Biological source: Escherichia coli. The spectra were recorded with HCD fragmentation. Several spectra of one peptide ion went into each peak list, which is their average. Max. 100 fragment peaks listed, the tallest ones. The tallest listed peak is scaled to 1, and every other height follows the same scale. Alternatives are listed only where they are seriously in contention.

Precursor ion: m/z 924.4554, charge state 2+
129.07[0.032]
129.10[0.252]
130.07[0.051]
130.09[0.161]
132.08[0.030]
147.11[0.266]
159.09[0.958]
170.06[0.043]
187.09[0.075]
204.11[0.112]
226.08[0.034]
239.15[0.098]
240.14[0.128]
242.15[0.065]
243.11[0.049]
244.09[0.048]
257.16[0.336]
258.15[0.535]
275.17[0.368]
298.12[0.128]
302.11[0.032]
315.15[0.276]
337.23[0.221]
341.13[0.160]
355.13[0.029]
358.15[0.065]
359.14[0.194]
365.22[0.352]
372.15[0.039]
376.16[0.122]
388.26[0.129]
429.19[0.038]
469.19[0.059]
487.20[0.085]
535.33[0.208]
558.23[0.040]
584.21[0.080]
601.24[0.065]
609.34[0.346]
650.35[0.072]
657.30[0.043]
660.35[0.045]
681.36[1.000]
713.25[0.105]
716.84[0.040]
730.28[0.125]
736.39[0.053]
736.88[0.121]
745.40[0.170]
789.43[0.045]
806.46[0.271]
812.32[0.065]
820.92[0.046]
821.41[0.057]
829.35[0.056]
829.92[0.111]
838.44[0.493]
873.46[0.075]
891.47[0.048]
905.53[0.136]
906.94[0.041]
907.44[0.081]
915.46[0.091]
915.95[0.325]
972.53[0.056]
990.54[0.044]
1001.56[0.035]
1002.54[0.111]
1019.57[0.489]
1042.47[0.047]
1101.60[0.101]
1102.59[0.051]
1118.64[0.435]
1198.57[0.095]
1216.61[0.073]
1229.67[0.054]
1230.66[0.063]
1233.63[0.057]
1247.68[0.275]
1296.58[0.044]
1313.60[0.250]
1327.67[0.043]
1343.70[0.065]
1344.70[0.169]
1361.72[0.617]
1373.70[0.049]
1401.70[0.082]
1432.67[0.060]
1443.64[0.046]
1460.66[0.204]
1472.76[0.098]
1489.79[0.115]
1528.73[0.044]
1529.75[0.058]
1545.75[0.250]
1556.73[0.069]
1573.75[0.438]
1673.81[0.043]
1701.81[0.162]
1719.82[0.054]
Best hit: GDWQNEVNVRDFIQK - very strong
PTMs: none | Calculated mass: 1846.8962 Da | Bond coverage: 13 of 14 | Taxon: Escherichia coli
Ion assignments: y1+ at 147.11, y2+ at 275.17, y3+ at 388.26, y4+ at 535.33, y5+ at 650.35, y6+ at 806.46, y7+ at 905.53, y8+ at 1019.57, y9+ at 1118.64, y10+ at 1247.68, y11+ at 1361.72, y11++ at 681.36, y12+ at 1489.79, y12++ at 745.40, y13++ at 838.44, b3+ at 359.14, b4+ at 487.20, b5+ at 601.24, b6+ at 730.28, b7+ at 829.35, b9+ at 1042.47, b10+ at 1198.57, b11+ at 1313.60, b11++ at 657.30, b12+ at 1460.66, b13+ at 1573.75, b14+ at 1701.81, y1-H2O+ at 129.10, y1-NH3+ at 130.09, y2-H2O+ at 257.16, y2-NH3+ at 258.15, y6-NH3+ at 789.43, y8-H2O+ at 1001.56, y8-NH3+ at 1002.54, y10-H2O+ at 1229.67, y10-NH3+ at 1230.66, y11-NH3+ at 1344.70, y12-NH3+ at 1472.76, y12-H2O++ at 736.39, y12-NH3++ at 736.88, y13-NH3++ at 829.92, b3-H2O+ at 341.13, b4-H2O+ at 469.19, b5-NH3+ at 584.21, b6-NH3+ at 713.25, b7-NH3+ at 812.32, b11-NH3+ at 1296.58, b12-NH3+ at 1443.64, b13-NH3+ at 1556.73, a12+ at 1432.67, a13+ at 1545.75, a14+ at 1673.81, precursor-H2O++ at 915.46, precursor-NH3++ at 915.95, int. NE-H2O at 226.08, int. IQ at 242.15, int. QN at 243.11, int. NE at 244.09, int. DW at 302.11, int. WQ at 315.15, int. QNE at 372.15, int. WQN at 429.19, int. WQNE at 558.23, imm. W at 159.09